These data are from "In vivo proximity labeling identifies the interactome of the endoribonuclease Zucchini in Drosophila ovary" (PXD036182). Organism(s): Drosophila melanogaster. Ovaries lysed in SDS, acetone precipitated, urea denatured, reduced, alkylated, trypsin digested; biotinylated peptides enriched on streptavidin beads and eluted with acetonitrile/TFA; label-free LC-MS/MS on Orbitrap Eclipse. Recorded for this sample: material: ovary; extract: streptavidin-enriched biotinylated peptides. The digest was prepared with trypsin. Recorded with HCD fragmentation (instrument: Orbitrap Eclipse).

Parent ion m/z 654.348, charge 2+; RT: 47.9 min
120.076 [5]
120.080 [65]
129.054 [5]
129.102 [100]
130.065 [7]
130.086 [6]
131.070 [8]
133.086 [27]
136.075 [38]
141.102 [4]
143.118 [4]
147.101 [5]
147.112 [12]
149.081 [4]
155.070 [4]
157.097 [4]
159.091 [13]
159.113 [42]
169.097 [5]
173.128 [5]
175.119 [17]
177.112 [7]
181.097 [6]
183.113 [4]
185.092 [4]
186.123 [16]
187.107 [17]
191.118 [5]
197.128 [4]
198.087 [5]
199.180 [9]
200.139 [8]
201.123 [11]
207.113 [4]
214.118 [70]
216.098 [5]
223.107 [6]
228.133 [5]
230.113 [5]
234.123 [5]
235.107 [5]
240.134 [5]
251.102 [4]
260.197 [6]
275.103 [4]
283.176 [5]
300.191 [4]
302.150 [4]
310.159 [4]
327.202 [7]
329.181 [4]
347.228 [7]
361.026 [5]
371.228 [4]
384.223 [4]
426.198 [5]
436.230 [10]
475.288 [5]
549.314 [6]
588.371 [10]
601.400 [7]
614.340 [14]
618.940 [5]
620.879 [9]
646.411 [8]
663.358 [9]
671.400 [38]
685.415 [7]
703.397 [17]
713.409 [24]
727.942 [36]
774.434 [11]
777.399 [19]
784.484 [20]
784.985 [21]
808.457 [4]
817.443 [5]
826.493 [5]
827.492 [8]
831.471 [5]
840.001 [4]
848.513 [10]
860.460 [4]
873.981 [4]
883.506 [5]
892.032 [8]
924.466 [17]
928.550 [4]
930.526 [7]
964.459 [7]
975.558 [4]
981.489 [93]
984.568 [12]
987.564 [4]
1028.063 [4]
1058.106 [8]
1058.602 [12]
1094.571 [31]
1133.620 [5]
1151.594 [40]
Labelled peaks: imm(F) = 120.080 | a1 = 129.102 | b1 = 157.097 | y1 = 175.119 | a2 = 186.123 | internal-NI-CO = 200.139 | b2 = 214.118 | internal-NI = 228.133 | b3 = 327.202 | b4 = 384.223 | y3 = 436.230 | y4 = 549.314 | y5 = 663.358 | y6 = 777.399 | y7 = 924.466 | y8-NH3 = 964.459 | y8 = 981.489 | y9 = 1094.571 | y10 = 1151.594
Peptide: [+57.0215]-VGIGFNNIFNR (85%); or something else (15%)
Chemical formula: C59H90N18O16; Calculated monoisotopic mass: 1306.6782 Da; Explained intensity: 43%; Bonds covered: 9 of 10; Source protein: LD30155p (lost, Q9VN21); Location: 50-60; Species: Drosophila melanogaster; Neutral mass: 1306.681 Da; Stretches of unproven order: F9-N10